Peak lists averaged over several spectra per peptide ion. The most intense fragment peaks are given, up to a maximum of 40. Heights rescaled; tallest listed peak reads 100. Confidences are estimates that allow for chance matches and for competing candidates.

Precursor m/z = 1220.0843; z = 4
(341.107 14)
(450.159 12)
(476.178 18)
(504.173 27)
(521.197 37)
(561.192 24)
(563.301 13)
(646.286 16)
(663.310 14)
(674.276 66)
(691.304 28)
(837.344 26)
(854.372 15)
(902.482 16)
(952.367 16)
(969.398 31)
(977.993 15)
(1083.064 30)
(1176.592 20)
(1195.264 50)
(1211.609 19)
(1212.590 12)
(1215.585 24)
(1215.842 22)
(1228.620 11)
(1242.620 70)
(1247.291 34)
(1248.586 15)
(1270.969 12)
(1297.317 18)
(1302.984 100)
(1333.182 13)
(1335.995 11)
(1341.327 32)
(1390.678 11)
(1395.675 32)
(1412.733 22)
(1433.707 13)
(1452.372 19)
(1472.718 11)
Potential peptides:
#1 GYDNAGLYDPAGVGGTHVMYVLHHADKPN[Deamidated]LYHGLPEN[Deamidated]PEISETVK | possible
#2 GYDN[Deamidated]AGLYDPAGVGGTHVMYVLHHADKPN[Deamidated]LYHGLPENPEISETVK | unlikely
Annotation, taking the likeliest candidate:
(341.107 14) ?
(450.159 12) b4
(476.178 18) ?
(504.173 27) b5-NH3
(521.197 37) b5
(561.192 24) b6-NH3
(563.301 13) y5
(646.286 16) ?
(663.310 14) a7
(674.276 66) b7-NH3
(691.304 28) b7
(837.344 26) b8-NH3
(854.372 15) b8
(902.482 16) y8
(952.367 16) b9-NH3
(969.398 31) b9
(977.993 15) ?
(1083.064 30) ?
(1176.592 20) y31+++
(1195.264 50) ?
(1211.609 19) ?
(1212.590 12) ?
(1215.585 24) prec-H2O++++
(1215.842 22) prec-NH3++++
(1228.620 11) y33+++
(1242.620 70) ?
(1247.291 34) ?
(1248.586 15) ?
(1270.969 12) ?
(1297.317 18) ?
(1302.984 100) ?
(1333.182 13) ?
(1335.995 11) ?
(1341.327 32) ?
(1390.678 11) ?
(1395.675 32) y13-H2O
(1412.733 22) ?
(1433.707 13) ?
(1452.372 19) ?
(1472.718 11) ?

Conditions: The sample material stems from Escherichia coli. The fragmentation method was HCD.